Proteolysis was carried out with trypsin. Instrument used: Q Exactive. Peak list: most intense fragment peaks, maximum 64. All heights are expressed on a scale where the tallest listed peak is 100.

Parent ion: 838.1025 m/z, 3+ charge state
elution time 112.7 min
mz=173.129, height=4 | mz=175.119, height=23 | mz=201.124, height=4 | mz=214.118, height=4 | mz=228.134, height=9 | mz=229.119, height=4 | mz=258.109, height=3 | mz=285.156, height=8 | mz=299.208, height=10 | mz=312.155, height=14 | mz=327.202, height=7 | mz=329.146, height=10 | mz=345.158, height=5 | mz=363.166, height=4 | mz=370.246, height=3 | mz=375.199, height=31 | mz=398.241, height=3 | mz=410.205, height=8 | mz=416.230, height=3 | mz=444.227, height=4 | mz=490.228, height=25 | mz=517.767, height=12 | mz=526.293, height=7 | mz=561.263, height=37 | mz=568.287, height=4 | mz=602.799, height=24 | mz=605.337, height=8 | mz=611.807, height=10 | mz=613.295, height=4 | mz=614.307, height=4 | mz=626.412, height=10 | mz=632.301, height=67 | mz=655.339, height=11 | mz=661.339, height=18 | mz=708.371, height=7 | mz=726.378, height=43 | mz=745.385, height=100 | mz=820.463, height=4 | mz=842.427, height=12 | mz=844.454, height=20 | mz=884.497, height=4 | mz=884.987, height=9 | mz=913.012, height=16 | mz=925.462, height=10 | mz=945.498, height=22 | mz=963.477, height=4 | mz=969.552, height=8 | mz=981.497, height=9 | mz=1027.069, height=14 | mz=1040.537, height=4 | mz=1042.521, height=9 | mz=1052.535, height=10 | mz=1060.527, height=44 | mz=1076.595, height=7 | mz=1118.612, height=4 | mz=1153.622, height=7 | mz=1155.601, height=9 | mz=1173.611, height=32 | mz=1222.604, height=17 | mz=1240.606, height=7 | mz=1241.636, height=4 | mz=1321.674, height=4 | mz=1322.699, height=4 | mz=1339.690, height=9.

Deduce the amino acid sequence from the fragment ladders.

For the precursor at m/z 838.1025 in charge state 3+, the neutral mass is 2511.286 Da.

y ladder, starting at 19.018 for water plus a proton, read from the C-terminus:
y1 175.119: +156.101 = R
y3 375.199: +200.080 = a gap that fits A + E (order open)
y4 490.228: +115.029 = D
y5 561.263: +71.035 = A
y6 632.301: +71.038 = A
y7 745.385: +113.084 = L/I
y8 844.454: +99.069 = V
y9 945.498: +101.044 = T
y10 1060.527: +115.029 = D
y11 1173.611: +113.084 = L/I
From the last y ion to the whole peptide (MH+): 1338.68 = an unread stretch

b ladder as read from the N-terminus, with a proton (1.007) as the base:
b ion 228.134: +227.127 = a gap that fits A + R, or L/I + N, or Q + V (order open)
b ion 327.202: +99.068 = V
b ion 398.241: +71.039 = A
b ion 526.293: +128.052 = Q
b ion 655.339: +129.046 = E
b ion 726.378: +71.039 = A
b ion 981.497: +255.119 = an unread stretch
b ion 1052.535: +71.038 = A
b ion 1240.606: +188.071 = a gap that fits G + M, or S + T (order open)
b ion 1339.690: +99.084 = V

Reading, N- to C-terminus: [227.127 Da]VAQEA[255.119 Da]A[188.071 Da]VLDTVLAAD[200.080 Da]R (unresolved stretches are given as masses). L = Leu or Ile.

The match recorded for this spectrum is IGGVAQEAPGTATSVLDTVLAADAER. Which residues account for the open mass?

IGG weighs 227.127, for the gap of 227.127.
PGT weighs 255.122, for the gap of 255.119.
TS weighs 188.080, for the gap of 188.071.
AE weighs 200.080, for the gap of 200.080.
Calculated mass 2511.282 Da; observed 2511.286 Da.

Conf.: 99%
Annotation: {"745.385": "y7", "632.301": "y6", "1060.527": "y10", "726.378": "b8", "561.263": "y5", "1173.611": "y11", "375.199": "y3", "490.228": "y4", "175.119": "y1", "945.498": "y9", "844.454": "y8", "1222.604": "b14-H2O", "655.339": "b7", "1052.535": "b12", "299.208": "a4", "329.146": "int AQE", "1042.521": "y10-H2O", "228.134": "b3", "1155.601": "y11-H2O", "1339.690": "b15", "981.497": "b11", "285.156": "int GGVA", "327.202": "b4", "526.293": "b6", "1240.606": "b14", "708.371": "b8-H2O", "229.119": "int LD", "201.124": "int TV", "173.129": "int TV-CO", "214.118": "int GGV", "1321.674": "b15-H2O", "398.241": "b5", "370.246": "a5", "258.109": "int QE"}